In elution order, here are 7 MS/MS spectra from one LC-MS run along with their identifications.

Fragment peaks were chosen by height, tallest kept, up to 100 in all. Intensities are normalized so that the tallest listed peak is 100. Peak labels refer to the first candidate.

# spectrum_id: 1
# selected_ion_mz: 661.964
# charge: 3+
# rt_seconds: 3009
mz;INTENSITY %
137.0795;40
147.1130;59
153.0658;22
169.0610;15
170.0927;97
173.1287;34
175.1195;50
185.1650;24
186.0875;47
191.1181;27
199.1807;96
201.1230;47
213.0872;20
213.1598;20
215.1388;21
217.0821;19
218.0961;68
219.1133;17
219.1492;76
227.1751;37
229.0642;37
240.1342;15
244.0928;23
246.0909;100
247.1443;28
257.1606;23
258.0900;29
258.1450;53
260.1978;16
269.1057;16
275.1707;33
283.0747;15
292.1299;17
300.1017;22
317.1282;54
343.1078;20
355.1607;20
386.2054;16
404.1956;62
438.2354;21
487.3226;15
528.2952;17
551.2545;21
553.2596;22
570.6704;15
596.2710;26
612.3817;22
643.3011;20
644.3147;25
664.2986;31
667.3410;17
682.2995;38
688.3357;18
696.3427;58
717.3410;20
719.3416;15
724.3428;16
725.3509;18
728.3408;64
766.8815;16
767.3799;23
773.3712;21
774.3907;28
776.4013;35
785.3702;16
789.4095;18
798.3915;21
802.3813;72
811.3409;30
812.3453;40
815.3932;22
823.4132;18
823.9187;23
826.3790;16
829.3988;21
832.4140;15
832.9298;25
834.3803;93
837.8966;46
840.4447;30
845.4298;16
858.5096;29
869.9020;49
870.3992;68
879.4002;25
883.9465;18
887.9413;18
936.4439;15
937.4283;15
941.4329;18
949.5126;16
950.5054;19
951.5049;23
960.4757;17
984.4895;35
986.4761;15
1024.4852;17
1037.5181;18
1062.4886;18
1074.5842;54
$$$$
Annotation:
mz,ion
147.1130,y(1)
218.0961,a(2)
229.0642,b(2)-NH3
246.0909,b(2)
257.1606,y(2)-H2O
258.1450,y(2)-NH3
275.1707,y(2)
300.1017,b(3)-NH3
317.1282,b(3)
386.2054,y(3)-H2O
551.2545,y(4)
696.3427,y(11)-CH4SO^2
719.3416,y(11)-H2O^2
728.3408,y(11)^2
798.3915,b(7)
802.3813,y(13)-CH4SO^2
834.3803,y(13)^2
837.8966,y(14)-CH4SO^2
869.9020,y(14)^2
870.3992,y(14)^2 isotope
879.4002,y(7)-CH4SO
Suggested sequence: NMAPDLRQDFNMM[Oxidation]EQK - 85% / NMAPDLRQDFNM[Oxidation]MEQK - 15%
The site of the modification is ambiguous.
Probably co-isolated: FVTDSNAVVQLK [z=2] - b(2) 247.1443, y(2) 260.1978, y(4) 487.3226, b(6) 664.2986, y(8) 858.5096, y(10) 1074.5842

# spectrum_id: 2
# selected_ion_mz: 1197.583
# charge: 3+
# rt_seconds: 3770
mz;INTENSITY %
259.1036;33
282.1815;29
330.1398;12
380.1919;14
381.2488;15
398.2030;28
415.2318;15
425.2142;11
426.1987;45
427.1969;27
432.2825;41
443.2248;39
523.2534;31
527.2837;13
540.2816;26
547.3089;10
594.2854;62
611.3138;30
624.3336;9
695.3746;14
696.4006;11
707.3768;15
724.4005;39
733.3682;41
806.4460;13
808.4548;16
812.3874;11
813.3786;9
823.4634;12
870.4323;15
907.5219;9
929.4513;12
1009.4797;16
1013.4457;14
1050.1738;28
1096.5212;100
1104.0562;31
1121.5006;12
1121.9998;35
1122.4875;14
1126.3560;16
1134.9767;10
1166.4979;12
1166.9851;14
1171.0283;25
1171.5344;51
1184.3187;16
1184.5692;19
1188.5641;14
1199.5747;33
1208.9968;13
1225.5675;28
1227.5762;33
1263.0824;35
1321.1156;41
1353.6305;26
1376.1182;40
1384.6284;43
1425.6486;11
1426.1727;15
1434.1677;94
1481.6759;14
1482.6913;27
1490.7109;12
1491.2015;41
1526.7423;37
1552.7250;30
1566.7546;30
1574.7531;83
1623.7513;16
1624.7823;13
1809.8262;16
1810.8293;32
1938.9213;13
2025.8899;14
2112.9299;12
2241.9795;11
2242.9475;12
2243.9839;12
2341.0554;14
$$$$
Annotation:
mz,ion
259.1036,internal SGN
282.1815,internal PAI
330.1398,internal ASGN
381.2488,internal PAIV
415.2318,a(5)
425.2142,b(5)-H2O
426.1987,b(5)-NH3
432.2825,y(4)
443.2248,b(5)
523.2534,b(6)-NH3
540.2816,b(6)
547.3089,y(5)
594.2854,b(7)-NH3
611.3138,b(7)
624.3336,internal PAIVQD
696.4006,a(8)
707.3768,b(8)-NH3
724.4005,b(8)
733.3682,y(7)
806.4460,b(9)-NH3
812.3874,y(15)^2
823.4634,b(9)
870.4323,y(8)
1013.4457,y(19)^2
1096.5212,y(10)
1121.5006,y(21)^2
1171.0283,y(22)^2
1171.5344,y(22)^2 isotope
1225.5675,y(11)
1227.5762,y(23)^2
1263.0824,y(24)^2
1353.6305,y(12)
1376.1182,y(26)-NH3^2
1384.6284,y(26)^2
1425.6486,y(27)-NH3^2
1434.1677,y(27)^2
1481.6759,y(13)
1490.7109,y(28)^2
1491.2015,y(28)^2 isotope
1552.7250,y(14)
1574.7531,y(30)^2
1623.7513,y(15)
1809.8262,y(17)
1810.8293,y(17) isotope
2025.8899,y(19)
2112.9299,y(20)
2241.9795,y(21)
2341.0554,y(22)
Suggested sequence: LASGNPAIVQDAIVESSEGEAAQQEPEHGEDTIAK - 90%

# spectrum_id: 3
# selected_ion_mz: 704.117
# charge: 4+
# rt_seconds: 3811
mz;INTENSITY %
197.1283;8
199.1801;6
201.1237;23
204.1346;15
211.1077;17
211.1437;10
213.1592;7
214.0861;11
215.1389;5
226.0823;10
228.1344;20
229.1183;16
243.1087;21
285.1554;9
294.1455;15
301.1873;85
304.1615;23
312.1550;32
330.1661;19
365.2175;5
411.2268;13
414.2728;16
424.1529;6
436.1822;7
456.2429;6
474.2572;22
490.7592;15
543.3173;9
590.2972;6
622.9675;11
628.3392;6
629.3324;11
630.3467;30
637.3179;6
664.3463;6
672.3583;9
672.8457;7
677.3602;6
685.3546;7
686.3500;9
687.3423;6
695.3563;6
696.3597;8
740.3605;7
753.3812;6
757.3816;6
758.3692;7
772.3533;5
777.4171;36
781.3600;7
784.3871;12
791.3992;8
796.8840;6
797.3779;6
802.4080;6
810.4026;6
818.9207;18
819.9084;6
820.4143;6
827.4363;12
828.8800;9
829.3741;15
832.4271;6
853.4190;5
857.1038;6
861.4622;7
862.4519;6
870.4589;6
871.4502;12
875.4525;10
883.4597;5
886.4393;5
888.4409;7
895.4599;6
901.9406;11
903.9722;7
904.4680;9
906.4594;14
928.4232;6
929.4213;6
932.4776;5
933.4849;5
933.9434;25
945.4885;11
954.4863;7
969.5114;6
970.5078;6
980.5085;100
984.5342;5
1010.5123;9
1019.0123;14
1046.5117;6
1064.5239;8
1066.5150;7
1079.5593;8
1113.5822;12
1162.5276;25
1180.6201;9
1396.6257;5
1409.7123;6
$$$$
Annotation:
mz,ion
204.1346,y(2)
211.1077,b(2)-NH3
228.1344,b(2)
285.1554,b(3)
301.1873,y(3)
312.1550,internal SEL-H2O
330.1661,internal SEL
414.2728,y(4)
543.3173,y(5)
630.3467,y(6)
637.3179,y(13)-H2O^2
672.8457,y(14)-H2O^2
753.3812,b(14)-NH3^2
777.4171,y(7)
810.4026,b(16)-NH3^2
818.9207,b(16)^2
875.4525,b(17)^2
888.4409,y(8)-H2O
895.4599,b(18)-NH3^2
903.9722,b(18)^2
904.4680,b(18)^2 isotope
906.4594,y(8)
945.4885,b(19)-H2O^2
954.4863,b(19)^2
1010.5123,b(20)-NH3^2
1019.0123,b(20)^2
1046.5117,y(10)-H2O
1064.5239,y(10)
Suggested sequence: VQGLEGPRKDLEEAGGLGTEFSELPGK - 90%
Probably co-isolated: NGAPIIM[Oxidation]SFPHFYQADER [z=3] - b(3) 243.1087, y(2) 304.1615, y(7) 928.4232, y(9) 1162.5276, y(11) 1396.6257

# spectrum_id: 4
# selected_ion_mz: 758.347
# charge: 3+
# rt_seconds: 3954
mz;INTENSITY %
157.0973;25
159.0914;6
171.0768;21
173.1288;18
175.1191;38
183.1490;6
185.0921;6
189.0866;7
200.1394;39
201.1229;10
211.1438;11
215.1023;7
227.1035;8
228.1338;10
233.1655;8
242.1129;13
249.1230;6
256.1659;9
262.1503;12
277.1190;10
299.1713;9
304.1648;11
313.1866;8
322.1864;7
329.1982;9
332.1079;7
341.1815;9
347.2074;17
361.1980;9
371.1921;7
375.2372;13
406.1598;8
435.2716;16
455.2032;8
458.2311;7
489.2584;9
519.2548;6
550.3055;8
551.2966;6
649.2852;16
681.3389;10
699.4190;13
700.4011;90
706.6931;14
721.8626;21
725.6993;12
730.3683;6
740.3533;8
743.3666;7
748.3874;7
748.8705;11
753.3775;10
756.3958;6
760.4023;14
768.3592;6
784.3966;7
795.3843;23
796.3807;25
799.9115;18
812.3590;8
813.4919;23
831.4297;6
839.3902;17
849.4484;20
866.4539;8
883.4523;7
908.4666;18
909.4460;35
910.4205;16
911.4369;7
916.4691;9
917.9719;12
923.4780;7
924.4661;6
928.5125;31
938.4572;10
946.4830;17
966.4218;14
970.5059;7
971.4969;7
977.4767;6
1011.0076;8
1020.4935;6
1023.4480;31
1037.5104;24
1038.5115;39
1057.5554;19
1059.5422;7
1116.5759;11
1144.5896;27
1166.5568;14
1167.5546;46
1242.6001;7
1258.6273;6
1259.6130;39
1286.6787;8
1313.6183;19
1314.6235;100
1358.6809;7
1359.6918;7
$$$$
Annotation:
mz,ion
159.0914,immonium W
171.0768,b(2)-H2O
175.1191,y(1)
189.0866,b(2)
242.1129,b(3)-H2O
361.1980,y(2)
455.2032,y(6)^2
489.2584,y(3)
649.2852,y(4)
812.3590,y(5)
966.4218,y(7)
971.4969,b(10)-H2O
1023.4480,y(8)
Suggested sequence: TSAPSGVFLENM[Oxidation]GGPYC[Carbamidomethyl]QWR - 90%
Probably co-isolated: AKFEELNMDLFR [z=2] - b(2) 200.1394, y(2) 322.1864, b(3) 347.2074, y(3) 435.2716, y(5) 681.3389, y(6) 795.3843, y(7) 908.4666, y(8) 1037.5104, y(9) 1166.5568, y(10) 1313.6183

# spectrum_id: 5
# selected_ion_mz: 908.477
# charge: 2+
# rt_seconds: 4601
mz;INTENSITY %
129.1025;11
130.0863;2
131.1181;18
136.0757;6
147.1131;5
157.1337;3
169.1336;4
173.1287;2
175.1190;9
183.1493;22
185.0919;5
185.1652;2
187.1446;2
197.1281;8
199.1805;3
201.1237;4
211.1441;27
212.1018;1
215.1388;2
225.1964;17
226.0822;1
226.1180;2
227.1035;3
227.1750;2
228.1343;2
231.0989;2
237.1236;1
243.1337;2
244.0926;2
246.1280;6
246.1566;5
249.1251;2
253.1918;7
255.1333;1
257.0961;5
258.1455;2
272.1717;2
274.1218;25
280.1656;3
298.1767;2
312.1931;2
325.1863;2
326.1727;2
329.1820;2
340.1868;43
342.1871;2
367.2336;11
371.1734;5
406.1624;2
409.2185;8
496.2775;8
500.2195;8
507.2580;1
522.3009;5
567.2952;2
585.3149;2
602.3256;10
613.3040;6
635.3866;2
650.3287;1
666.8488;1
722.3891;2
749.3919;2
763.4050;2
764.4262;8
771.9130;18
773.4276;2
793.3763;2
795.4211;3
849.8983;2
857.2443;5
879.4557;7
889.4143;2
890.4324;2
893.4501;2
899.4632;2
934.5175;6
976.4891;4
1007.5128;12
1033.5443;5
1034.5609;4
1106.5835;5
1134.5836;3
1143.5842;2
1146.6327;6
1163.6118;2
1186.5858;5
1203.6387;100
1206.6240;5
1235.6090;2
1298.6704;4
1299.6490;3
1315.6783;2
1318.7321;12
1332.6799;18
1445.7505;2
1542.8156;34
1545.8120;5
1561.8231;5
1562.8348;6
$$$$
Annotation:
mz,ion
136.0757,immonium Y
169.1336,internal PV-CO
175.1190,y(1)
183.1493,internal PL-CO
197.1281,internal PV
199.1805,internal LL-CO
211.1441,internal PL
215.1388,internal LE-CO
227.1035,internal EP
227.1750,internal LL
228.1343,internal VQ
243.1337,internal LE
244.0926,internal QD
246.1280,a(2)
246.1566,y(2)
274.1218,b(2)
325.1863,internal PVQ
326.1727,internal EPV
340.1868,internal PLE
371.1734,b(3)
409.2185,y(3)
500.2195,internal C[Carbamidomethyl]PLE
522.3009,y(4)
602.3256,y(10)^2
613.3040,b(5)
635.3866,y(5)
666.8488,y(11)^2
763.4050,y(13)-NH3^2
764.4262,y(6)
771.9130,y(13)^2
879.4557,y(7)
899.4632,precursor-H2O^2
1007.5128,y(8)
1106.5835,y(9)
1203.6387,y(10)
1332.6799,y(11)
1445.7505,y(12)
1542.8156,y(13)
Suggested sequence: LC[Carbamidomethyl]PLEPVQDELLYAR - 90%

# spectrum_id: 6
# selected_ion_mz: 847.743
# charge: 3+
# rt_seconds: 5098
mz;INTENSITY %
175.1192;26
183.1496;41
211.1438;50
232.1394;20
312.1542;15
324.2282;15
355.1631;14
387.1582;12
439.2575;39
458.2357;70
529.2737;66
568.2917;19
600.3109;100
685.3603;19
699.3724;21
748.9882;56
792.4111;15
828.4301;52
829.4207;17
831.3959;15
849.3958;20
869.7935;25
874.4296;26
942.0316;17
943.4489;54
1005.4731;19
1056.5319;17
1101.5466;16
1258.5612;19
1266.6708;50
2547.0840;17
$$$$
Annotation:
mz,ion
175.1192,y(1)
183.1496,internal PL-CO
211.1438,internal PL
232.1394,y(2)
324.2282,internal PLL
355.1631,internal APEG
439.2575,internal PLLD
458.2357,y(4)
529.2737,y(5)
600.3109,y(6)
699.3724,y(7)
943.4489,y(9)
1056.5319,y(10)
1266.6708,y(12)
Suggested sequence: TGLC[Carbamidomethyl]SPEDNSLTPLLDEVAAPEGR - 90%

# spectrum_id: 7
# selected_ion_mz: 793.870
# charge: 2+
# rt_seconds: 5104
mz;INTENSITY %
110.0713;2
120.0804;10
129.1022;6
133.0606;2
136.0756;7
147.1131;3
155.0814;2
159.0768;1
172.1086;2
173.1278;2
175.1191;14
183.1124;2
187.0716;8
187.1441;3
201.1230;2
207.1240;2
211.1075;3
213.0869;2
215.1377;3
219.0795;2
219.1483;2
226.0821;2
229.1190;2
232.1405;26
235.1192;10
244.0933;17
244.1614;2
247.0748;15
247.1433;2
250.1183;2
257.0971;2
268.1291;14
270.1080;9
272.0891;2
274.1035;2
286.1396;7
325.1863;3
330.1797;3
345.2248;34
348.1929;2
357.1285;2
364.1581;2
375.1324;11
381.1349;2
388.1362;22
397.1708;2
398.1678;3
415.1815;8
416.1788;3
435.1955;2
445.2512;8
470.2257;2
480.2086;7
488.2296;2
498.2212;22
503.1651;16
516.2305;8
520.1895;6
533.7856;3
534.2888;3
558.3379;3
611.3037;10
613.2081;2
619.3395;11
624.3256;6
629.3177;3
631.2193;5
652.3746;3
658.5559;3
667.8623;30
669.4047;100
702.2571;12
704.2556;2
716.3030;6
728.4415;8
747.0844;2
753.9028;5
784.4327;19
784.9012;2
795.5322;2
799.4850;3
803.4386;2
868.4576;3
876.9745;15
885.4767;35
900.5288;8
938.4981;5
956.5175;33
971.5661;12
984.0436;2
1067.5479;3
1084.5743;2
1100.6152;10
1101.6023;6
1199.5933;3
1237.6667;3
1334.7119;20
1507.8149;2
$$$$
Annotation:
mz,ion
175.1191,y(1)
503.1651,b(5)
533.7856,y(9)-H2O^2
534.2888,y(9)-H2O^2 isotope
631.2193,b(6)
938.4981,y(8)-H2O
956.5175,y(8)
1067.5479,y(9)-NH3
1084.5743,y(9)
1199.5933,y(10)
Suggested sequence: NSEGDQRGDREPAR - 85%

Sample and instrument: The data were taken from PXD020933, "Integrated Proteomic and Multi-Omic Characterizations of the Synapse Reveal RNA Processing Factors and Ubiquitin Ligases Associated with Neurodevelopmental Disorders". The study's record names Homo sapiens and Mus musculus. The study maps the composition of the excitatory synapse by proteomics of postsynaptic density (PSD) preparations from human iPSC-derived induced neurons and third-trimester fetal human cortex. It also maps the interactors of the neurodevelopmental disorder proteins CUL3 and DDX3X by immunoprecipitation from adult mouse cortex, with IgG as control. Sample details: strain: hiPSC-derived induced neurons; material: induced neurons; time: 3 weeks; extract: postsynaptic density fraction. The digest was prepared with trypsin. Spectra from Q Exactive, fragmentation method HCD.